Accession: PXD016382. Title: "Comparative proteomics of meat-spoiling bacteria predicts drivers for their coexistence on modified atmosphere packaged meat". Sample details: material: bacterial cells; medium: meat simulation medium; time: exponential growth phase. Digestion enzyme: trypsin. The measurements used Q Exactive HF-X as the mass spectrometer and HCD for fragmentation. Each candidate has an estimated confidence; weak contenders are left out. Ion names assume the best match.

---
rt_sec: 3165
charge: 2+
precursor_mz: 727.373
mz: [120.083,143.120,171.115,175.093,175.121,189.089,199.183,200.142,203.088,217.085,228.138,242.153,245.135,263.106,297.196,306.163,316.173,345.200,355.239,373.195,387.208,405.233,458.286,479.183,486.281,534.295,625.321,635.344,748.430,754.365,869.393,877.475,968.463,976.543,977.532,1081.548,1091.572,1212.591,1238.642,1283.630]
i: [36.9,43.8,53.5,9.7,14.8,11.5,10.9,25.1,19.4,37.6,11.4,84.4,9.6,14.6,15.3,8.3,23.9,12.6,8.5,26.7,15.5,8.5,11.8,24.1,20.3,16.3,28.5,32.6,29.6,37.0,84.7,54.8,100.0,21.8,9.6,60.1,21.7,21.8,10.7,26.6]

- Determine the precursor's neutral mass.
  By the relation M = (m/z − 1.00728) × 2, M is 1452.731 Da.

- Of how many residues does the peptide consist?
  Number of residues: 13.

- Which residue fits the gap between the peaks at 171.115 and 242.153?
  Here the gap is 71.038, a match for alanine (A) with its residue mass of 71.037.

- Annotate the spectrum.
  y1 at 175.12, y2 at 306.16, y3 at 405.23, y5 at 625.32, y6 at 754.37, y7 at 869.39, y8 at 968.46, y9 at 1081.55, y10 at 1212.59, y11 at 1283.63, b2 at 171.12, b3 at 242.15, b4 at 373.20, b5 at 486.28, a2 at 143.12, a4 at 345.20, a5 at 458.29, int AM-CO at 175.09, int AM at 203.09, int ML at 245.14, int AML at 316.17

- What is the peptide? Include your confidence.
  AVAMLVDEGYVMR, confident, 99%
Probable co-eluting peptide: TDFDVELTSAGTAK, 2+, precursor 727.86. Ions: b2 at 217.09, b4 at 479.18, y6 at 534.30, y7 at 635.34, y8 at 748.43, y9 at 877.48, y10 at 976.54, y11 at 1091.57, y12 at 1238.64